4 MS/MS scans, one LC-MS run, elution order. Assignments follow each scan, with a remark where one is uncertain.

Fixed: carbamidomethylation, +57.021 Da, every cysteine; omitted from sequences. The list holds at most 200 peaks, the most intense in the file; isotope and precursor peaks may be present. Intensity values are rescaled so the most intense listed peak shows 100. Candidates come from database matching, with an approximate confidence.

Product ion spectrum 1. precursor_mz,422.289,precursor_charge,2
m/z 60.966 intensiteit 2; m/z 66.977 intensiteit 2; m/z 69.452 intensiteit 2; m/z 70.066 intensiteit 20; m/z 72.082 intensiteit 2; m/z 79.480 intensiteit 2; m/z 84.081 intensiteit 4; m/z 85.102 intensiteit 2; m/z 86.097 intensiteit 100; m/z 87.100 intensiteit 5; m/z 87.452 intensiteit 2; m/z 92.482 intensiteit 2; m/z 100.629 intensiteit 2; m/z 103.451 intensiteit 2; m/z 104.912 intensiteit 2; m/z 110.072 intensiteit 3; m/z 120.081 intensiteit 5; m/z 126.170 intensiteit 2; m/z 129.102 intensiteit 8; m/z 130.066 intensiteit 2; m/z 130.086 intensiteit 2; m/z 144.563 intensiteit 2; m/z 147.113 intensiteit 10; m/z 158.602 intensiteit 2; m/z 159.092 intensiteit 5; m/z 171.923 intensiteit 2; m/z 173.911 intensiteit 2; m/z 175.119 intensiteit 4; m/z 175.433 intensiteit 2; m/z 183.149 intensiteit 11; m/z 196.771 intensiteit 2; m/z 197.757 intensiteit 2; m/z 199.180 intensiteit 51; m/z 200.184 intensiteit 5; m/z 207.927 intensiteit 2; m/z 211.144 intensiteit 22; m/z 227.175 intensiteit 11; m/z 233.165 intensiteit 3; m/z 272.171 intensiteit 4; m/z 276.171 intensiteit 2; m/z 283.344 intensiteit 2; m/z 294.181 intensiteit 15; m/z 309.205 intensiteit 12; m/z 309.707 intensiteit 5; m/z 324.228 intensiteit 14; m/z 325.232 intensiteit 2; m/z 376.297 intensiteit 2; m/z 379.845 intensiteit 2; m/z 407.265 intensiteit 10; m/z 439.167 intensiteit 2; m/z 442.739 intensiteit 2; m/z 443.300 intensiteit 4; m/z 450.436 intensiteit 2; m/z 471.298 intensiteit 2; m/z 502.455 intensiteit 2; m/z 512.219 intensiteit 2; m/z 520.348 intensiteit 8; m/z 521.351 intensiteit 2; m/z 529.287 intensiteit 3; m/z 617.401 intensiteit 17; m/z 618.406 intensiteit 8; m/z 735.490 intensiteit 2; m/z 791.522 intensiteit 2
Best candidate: LLPLLFK
Posterior probability: 99%
Monoisotopic mass: 842.5630 Da
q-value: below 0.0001
Observed mass: 842.563 Da
Assignments: 70.07 is immonium P, 84.08 is immonium K-NH3, 86.10 is immonium L/I, 87.10 is immonium L/I iso1, 120.08 is immonium F, 129.10 is y1-H2O, 130.09 is y1-NH3, 147.11 is y1, 183.15 is int. LP-CO, 199.18 is a2, 200.18 is a2 iso1, 211.14 is int. LP, 227.18 is b2, 276.17 is y2-H2O, 294.18 is y2, 309.21 is y5²⁺, 309.71 is y5²⁺ iso1, 324.23 is b3, 325.23 is b3 iso1, 407.27 is y3, 471.30 is int. PLLF, 520.35 is y4, 521.35 is y4 iso1, 617.40 is y5, 618.41 is y5 iso1

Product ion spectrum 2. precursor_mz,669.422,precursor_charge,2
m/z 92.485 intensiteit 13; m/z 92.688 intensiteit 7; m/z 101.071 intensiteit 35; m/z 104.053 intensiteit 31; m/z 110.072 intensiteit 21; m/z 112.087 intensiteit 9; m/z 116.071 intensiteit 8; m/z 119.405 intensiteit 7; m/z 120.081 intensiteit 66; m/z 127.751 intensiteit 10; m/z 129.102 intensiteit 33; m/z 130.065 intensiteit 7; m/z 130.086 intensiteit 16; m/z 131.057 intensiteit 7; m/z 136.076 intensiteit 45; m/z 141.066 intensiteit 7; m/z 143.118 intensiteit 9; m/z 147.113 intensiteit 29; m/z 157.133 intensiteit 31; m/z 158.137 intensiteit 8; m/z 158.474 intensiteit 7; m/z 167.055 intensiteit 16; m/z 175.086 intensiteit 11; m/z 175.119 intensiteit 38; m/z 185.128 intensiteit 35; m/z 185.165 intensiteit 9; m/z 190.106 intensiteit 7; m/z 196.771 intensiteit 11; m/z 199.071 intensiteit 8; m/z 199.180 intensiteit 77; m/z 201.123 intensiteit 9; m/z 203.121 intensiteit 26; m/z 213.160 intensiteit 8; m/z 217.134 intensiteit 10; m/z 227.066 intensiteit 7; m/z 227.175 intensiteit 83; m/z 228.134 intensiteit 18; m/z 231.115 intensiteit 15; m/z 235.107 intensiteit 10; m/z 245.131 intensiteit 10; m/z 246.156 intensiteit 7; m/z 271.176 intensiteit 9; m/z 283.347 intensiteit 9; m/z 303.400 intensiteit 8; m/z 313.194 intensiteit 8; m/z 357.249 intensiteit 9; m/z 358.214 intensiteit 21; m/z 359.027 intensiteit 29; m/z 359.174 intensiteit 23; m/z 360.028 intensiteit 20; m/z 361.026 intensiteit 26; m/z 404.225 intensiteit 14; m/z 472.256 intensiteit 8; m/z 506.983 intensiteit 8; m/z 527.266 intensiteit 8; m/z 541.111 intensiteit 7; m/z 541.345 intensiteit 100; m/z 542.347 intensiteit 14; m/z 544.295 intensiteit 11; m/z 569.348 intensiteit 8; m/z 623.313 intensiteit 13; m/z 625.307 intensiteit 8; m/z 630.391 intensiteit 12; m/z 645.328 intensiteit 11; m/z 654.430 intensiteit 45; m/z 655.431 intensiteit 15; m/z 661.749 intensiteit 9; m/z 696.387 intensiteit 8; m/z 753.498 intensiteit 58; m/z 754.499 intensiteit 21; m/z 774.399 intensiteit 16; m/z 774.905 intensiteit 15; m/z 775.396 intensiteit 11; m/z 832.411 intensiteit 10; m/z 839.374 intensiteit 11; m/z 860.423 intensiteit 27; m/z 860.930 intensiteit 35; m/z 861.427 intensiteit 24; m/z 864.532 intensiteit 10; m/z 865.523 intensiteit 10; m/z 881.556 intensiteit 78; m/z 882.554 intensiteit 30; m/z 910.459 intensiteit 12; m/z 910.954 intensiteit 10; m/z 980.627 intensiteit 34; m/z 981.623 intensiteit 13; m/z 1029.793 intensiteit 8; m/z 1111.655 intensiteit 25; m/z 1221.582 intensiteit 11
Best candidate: LIMVQVIPVVAR
Posterior probability: 99%
Monoisotopic mass: 1336.8265 Da
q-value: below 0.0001
Observed mass: 1336.829 Da
Assignments: 101.07 is immonium Q, 104.05 is immonium M, 112.09 is immonium R-NH3, 175.12 is y1, 199.18 is a2, 227.18 is b2, 246.16 is y2, 358.21 is b3, 359.17 is int. MVQ, 472.26 is int. IMVQ, 541.35 is y5, 542.35 is y5 iso1, 654.43 is y6, 655.43 is y6 iso1, 753.50 is y7, 754.50 is y7 iso1, 864.53 is y8-NH3, 881.56 is y8, 882.55 is y8 iso1, 980.63 is y9, 981.62 is y9 iso1, 1111.66 is y10

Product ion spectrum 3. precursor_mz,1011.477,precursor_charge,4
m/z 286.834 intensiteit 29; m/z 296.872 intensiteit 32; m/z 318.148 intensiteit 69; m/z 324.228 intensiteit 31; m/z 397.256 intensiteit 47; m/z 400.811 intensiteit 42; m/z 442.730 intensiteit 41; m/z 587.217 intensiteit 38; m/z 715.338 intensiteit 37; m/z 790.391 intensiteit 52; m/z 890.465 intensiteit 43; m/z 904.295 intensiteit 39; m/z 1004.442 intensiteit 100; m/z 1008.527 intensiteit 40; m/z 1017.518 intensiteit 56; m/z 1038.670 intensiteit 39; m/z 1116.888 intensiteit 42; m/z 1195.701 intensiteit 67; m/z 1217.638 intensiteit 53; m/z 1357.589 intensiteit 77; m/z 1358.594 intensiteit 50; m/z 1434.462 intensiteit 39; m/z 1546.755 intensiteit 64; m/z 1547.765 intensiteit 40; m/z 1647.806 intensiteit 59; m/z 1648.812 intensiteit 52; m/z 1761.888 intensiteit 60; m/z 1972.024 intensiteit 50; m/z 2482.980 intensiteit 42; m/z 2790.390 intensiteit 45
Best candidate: VNPSQTHNNMYAWGQESGAPILTDDVSLQVFMDHLK
Posterior probability: 60%
Observed mass: 4041.879 Da
Assignments: 324.23 is int. PIL, 397.26 is y3, 790.39 is y6, 1017.52 is y8, 1217.64 is y10, 1357.59 is b12, 1358.59 is b12 iso1, 1546.76 is y13, 1547.77 is y13 iso1, 1647.81 is y14, 1648.81 is y14 iso1

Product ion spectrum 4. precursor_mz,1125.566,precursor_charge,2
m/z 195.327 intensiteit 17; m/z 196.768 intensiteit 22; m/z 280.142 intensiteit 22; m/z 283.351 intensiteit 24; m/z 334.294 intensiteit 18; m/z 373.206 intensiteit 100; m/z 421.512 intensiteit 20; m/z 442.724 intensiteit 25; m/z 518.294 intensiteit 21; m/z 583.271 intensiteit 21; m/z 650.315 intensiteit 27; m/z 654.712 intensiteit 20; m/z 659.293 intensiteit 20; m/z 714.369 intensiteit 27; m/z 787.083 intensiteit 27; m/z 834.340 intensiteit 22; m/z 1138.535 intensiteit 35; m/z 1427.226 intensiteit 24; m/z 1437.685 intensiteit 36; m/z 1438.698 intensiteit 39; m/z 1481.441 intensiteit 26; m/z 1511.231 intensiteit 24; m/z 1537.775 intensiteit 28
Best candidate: KELDDLVDAIVENFFEPEK
Posterior probability: 60%
Observed mass: 2249.117 Da
Assignments: 373.21 is y3, 583.27 is b5-H2O, 714.37 is b6, 1138.54 is y9, 1437.69 is y12, 1438.70 is y12 iso1

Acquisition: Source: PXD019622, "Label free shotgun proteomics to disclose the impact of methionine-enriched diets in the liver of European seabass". Sample species: Dicentrarchus labrax. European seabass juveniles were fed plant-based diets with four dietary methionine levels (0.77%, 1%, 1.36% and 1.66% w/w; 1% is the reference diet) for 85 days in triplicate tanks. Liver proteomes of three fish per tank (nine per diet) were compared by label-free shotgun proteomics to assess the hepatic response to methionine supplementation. Conditions of this sample: material: liver; time: 85 days of feeding. Digestion enzyme: trypsin. Analysis was carried out on Q Exactive.